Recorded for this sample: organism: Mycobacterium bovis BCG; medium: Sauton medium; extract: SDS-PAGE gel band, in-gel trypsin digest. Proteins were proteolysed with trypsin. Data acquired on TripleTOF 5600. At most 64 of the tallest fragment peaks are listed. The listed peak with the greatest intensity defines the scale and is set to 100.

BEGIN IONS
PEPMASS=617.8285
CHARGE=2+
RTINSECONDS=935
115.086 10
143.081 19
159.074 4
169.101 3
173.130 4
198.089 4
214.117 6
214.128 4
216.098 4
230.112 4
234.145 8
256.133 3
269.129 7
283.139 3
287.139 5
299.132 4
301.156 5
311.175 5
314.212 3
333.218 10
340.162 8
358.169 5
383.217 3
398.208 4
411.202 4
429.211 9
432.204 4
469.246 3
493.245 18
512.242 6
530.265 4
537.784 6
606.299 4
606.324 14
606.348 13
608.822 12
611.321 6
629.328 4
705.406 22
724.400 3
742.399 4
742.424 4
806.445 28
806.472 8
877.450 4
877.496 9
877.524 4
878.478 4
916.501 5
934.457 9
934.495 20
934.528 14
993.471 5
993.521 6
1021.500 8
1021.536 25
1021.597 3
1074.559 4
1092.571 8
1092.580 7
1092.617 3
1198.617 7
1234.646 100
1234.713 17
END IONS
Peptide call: AAASGATVLC[+57.0215]VSK
ID confidence: very strong, 99%
Molecular formula: C51H91N15O18S; Calculated monoisotopic mass: 1233.6387 Da; Mass error: +3.0 ppm; Intensity explained: 69%; Observed mass: 1233.642 Da; Residues whose order the peaks leave open: S12-K13
Explained peaks:
115.086: a2
143.081: b2
198.089: int ASG-H2O
214.117: b3
216.098: int ASG
230.112: int AAS
234.145: y2
283.139: b4-H2O
301.156: b4
333.218: y3
340.162: b5-H2O
358.169: b5
411.202: b6-H2O
429.211: b6
493.245: y4
512.242: b7-H2O
530.265: b7
537.784: y11-H2O^2
606.324: y5
608.822: precursor-H2O^2
611.321: b8-H2O
629.328: b8
705.406: y6
724.400: b9-H2O
742.399: b9
806.445: y7
877.496: y8
916.501: y9-H2O
934.495: y9
1021.536: y10
1074.559: y11-H2O
1092.571: y11
1234.646: precursor